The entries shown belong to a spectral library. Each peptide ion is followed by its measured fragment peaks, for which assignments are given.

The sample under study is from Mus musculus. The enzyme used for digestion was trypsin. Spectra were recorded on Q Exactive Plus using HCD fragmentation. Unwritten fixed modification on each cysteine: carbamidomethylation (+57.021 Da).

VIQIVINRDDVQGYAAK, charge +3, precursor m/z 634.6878
924.562 (9999)
185.164 (8276) a2
244.165 (5317)
136.075 (4812) Imm-Y
147.112 (3618) y1
246.091 (3210)
596.387 (2778)
719.323 (2632)
175.119 (2549)
720.338 (2291)
970.447 (2229)
218.096 (2203)
201.123 (2186) y2-NH3
816.376 (2186)
952.488 (2169)
213.159 (2058) b2
341.218 (2053) b3
345.160 (2046)
242.150 (2029)
845.448 (1942) y15 2+
833.413 (1869) y8-H2O
832.407 (1775)
218.149 (1732) y2
953.480 (1673)
721.330 (1658)
935.460 (1589)
692.339 (1550)
376.149 (1533)
949.461 (1467)
781.915 (1448)
590.296 (1363)
780.844 (1362)
197.128 (1272)
200.139 (1271) y2-H2O
675.340 (1248) y12 2+
214.155 (1232)
170.092 (1229)
315.202 (1223)
226.155 (1191)
934.459 (1140)
289.187 (1128) y3
227.175 (1112)
948.470 (1088)
704.379 (1071)
215.139 (1045)
836.940 (1042) y15-NH3 2+
825.526 (668)
226.118 (659)
462.784 (658)
736.398 (650) y7
851.449 (636)
951.476 (627)
199.180 (617)
933.463 (600)
173.128 (584)
342.127 (582)
830.881 (578)
229.118 (549)
662.331 (540)
187.143 (532)
706.318 (522)
724.869 (520) y13 2+
509.274 (510) y5
171.113 (507)
Assignment confidence: 0.99

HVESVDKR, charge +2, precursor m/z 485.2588
303.215 (9999) y2
97.445 (7948)
110.072 (7177) Imm-H
237.135 (6196) b2
209.139 (4655) a2
733.385 (4187) y6
175.119 (3781) y1
129.103 (2484)
832.452 (2413) y7
667.296 (2085)
457.253 (1038)
294.886 (882)
223.108 (767)
348.172 (689)
604.346 (649) y5
392.858 (604)
210.136 (586)
73.101 (553)
206.666 (542)
292.817 (526)
164.169 (517)
Assignment confidence: 0.99

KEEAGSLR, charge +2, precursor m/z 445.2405
84.081 (9999) Imm-K-NH3
129.103 (5722)
761.378 (4455) y7
632.336 (4387) y6
359.029 (3313)
503.294 (2207) y5
175.119 (1380) y1
240.134 (1212) b2-H2O
436.728 (1126) prec-NH3 2+
432.257 (970) y4
101.108 (745) a1
91.058 (744)
86.097 (728) Imm-L/I
167.056 (648)
187.144 (613)
213.123 (612)
241.119 (555) b2-NH3
73.048 (539)
743.369 (495) y7-H2O
70.066 (467)
288.204 (404) y2
341.018 (399)
676.339 (370)
614.328 (367) y6-H2O
258.145 (367) b2
102.055 (362) Imm-E
771.361 (355)
97.448 (287)
158.093 (266) y1-NH3
173.129 (258) internal-SL-CO
149.045 (249)
102.092 (238)
195.113 (236)
110.072 (234)
222.124 (227)
159.113 (213)
84.599 (209)
225.044 (194)
85.066 (193)
215.139 (193)
70.260 (193)
387.189 (191) b3
615.317 (191)
458.233 (183)
389.211 (181)
101.072 (176)
369.178 (174) b3-H2O
512.295 (174)
84.045 (171) Imm-E-H2O
370.162 (171) b3-NH3
271.177 (168) y2-NH3
603.319 (163)
97.442 (160)
112.087 (159) Imm-R-NH3
429.089 (157)
435.727 (155)
605.298 (152)
436.234 (151) prec-H2O 2+
427.722 (147)
425.264 (144)
147.113 (140)
201.124 (132) internal-SL
415.234 (128) y4-NH3
112.076 (127)
Assignment confidence: 0.99

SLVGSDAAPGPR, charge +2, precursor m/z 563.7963
86.097 (9999) Imm-L/I
827.398 (9714) y9
201.123 (9407) b2
173.128 (9218) a2
129.102 (9067) internal-VG-CO
84.081 (7721)
175.119 (5218) y1
110.072 (4413)
97.445 (4251)
147.113 (4238)
926.465 (3764) y10
426.245 (3597) y4
568.319 (3050) y6
130.086 (2629)
136.075 (2597)
770.376 (2315) y8
101.071 (2057)
102.055 (1889)
818.434 (1751)
545.315 (1730)
84.045 (1726)
546.301 (1149)
497.283 (997) y5
258.144 (966)
133.043 (942)
272.170 (905) y2
683.347 (898) y7
185.165 (860)
171.076 (835)
228.133 (792)
226.119 (787) internal-APG
198.087 (786)
409.219 (761) y4-NH3
120.081 (707)
87.056 (695)
588.346 (690)
158.093 (680) y1-NH3
717.385 (662)
195.076 (656)
157.097 (656) internal-VG
743.378 (654)
765.396 (634)
276.132 (631)
234.146 (626)
213.086 (620)
291.165 (619)
231.095 (596)
290.160 (586)
256.128 (578)
260.195 (572)
550.226 (564)
155.117 (551)
104.053 (523)
574.311 (514)
185.129 (513)
809.174 (508)
628.401 (508)
643.349 (506)
189.086 (504)
216.096 (500)
217.081 (497)
244.296 (496)
113.071 (495)
367.309 (495)
Assignment confidence: 0.99

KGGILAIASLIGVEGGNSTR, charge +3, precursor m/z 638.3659
876.413 (9999) y9
591.284 (9906) y6
877.439 (8022)
1061.575 (7455)
720.324 (7372) y7
216.098 (5629)
924.586 (5097) b10
811.506 (3349) b9
990.538 (3300)
287.136 (3298) y6-H2O 2+
793.492 (3208) b9-H2O
819.399 (2839) y8
175.119 (2253) y1
540.352 (2176) b6
765.319 (2157)
989.504 (2030) y10
762.427 (1932)
682.345 (1916)
1094.700 (1899) b12
534.264 (1894) y5
706.427 (1162)
136.076 (1038)
275.175 (1016)
229.117 (958) internal-VE
228.134 (921) internal-GGI
227.102 (917)
201.123 (901) internal-SL
928.378 (834)
171.113 (823) internal-GI
477.244 (818) y4
181.061 (730)
412.256 (705)
653.430 (684) b7
242.077 (637)
199.072 (635)
363.198 (631) y3
187.145 (627)
906.579 (617) b10-H2O
283.142 (614)
200.138 (588)
199.109 (586)
724.461 (582) b8
920.531 (574)
155.117 (573)
157.097 (570) internal-GV
574.262 (570) y6-NH3
469.313 (568) b5
649.338 (538)
581.371 (535)
859.400 (535) y9-NH3
286.172 (514)
211.108 (502) internal-VE-H2O
162.091 (488)
202.077 (462)
215.140 (456)
144.526 (424)
Assignment confidence: 0.99